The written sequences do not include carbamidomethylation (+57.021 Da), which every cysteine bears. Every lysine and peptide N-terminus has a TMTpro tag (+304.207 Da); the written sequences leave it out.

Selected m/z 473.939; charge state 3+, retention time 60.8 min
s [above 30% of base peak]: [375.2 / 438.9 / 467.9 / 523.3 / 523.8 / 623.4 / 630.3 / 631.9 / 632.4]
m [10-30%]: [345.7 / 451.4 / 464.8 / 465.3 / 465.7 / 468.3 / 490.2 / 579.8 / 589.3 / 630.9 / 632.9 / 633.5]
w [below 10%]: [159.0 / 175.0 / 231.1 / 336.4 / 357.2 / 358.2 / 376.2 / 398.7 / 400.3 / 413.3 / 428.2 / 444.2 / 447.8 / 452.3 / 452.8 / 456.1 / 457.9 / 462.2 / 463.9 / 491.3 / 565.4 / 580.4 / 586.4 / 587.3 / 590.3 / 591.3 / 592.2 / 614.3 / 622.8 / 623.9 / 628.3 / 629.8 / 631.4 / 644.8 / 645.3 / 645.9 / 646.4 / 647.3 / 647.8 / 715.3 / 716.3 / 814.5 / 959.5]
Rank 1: RPSWVDLSR
ID confidence: secure
Chemical formula: C57[13C]7H103N17[15N]2O17
Monoisotopic mass: 1418.7955 Da
Backbone bonds with an ion: 7 of 8
From protein: UL36 very large tegument protein (KY5_6700, A0A291QJH9)
Protein's organism: Streptomyces formicae
Residues whose order the peaks leave open: P2-S3
Explained peaks:
b6++	523.3
y3	375.2
b8++	623.4
parent-H2O+++	467.9
y4	490.2
b7++	579.8
y5	589.3
y3 isotope	376.2
b3	645.3
y1	175.0
y4 isotope	491.3
b3-NH3	628.3
y8	959.5
y3-H2O	357.2
imm. W	159.0

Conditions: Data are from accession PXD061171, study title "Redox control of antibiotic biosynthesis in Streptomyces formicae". The sample derives from Streptomyces formicae. Experimental condition: material: whole-cell biomass; medium: SFM agar; time: 5 days growth. Protease used: trypsin. Mass spectrometer Orbitrap Eclipse, fragmentation CID. Fragment masses are of low resolution, good to about 0.5 m/z.